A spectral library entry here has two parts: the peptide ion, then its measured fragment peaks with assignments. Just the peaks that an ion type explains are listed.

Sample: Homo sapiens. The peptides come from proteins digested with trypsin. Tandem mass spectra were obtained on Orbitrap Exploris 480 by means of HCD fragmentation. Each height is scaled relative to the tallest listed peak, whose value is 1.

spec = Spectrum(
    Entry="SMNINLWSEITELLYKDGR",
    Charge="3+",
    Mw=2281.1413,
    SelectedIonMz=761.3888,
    mz=[136.076, 159.092, 175.119, 191.085, 200.140, 215.140, 219.079, 228.135, 232.141, 246.091, 333.123, 342.177, 414.215, 475.263, 638.329, 712.376, 751.413, 805.414, 861.954, 862.452, 864.497, 918.981, 919.479, 993.543, 1094.584, 1207.670, 1336.715, 1423.742],
    relInt=[0.524, 0.683, 0.220, 0.944, 1.000, 0.218, 0.629, 0.772, 0.849, 0.178, 0.663, 0.292, 0.173, 0.294, 0.489, 0.297, 0.521, 0.308, 0.180, 0.260, 0.398, 0.218, 0.298, 0.397, 0.898, 0.450, 0.293, 0.660],
    ion=["imm(Y)", "imm(W)", "y1", "a2", "NI-CO internal", "IT internal", "b2", "NI internal", "y2", "MN internal", "b3", "NIN internal", "NLW internal", "y4", "y5", "y12^2+", "y6", "y13^2+", "y14^2+", "y14^2+ M+1", "y7", "y15^2+", "y15^2+ M+1", "y8", "y9", "y10", "y11", "y12"]
)
Reliability: 99%

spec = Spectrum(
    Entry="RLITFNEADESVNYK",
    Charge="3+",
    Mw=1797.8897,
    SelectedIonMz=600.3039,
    mz=[120.081, 129.102, 130.087, 136.076, 147.113, 199.181, 214.120, 216.099, 226.082, 227.176, 244.093, 245.078, 262.120, 310.175, 383.277, 424.219, 466.313, 484.324, 603.398, 610.320, 631.396, 739.358, 745.435, 846.484, 854.388, 857.450, 874.476, 925.418],
    relInt=[1.000, 0.682, 0.187, 0.338, 0.317, 0.416, 0.138, 0.131, 0.138, 0.137, 0.219, 0.158, 0.133, 0.267, 0.332, 0.363, 0.154, 0.496, 0.251, 0.365, 0.513, 0.231, 0.764, 0.253, 0.516, 0.184, 0.420, 0.223],
    ion=["imm(F)", "y1-H2O", "y1-NH3", "imm(Y)", "y1", "LI-CO internal", "VN internal", "NE-CO internal", "NE-H2O internal", "LI internal", "NE internal", "DE internal", "FN internal", "y2", "b3", "y3", "b4-H2O", "b4", "a5", "y5", "b5", "y6", "b6", "a7", "y7", "b7-NH3", "b7", "y8"]
)
Reliability: 99%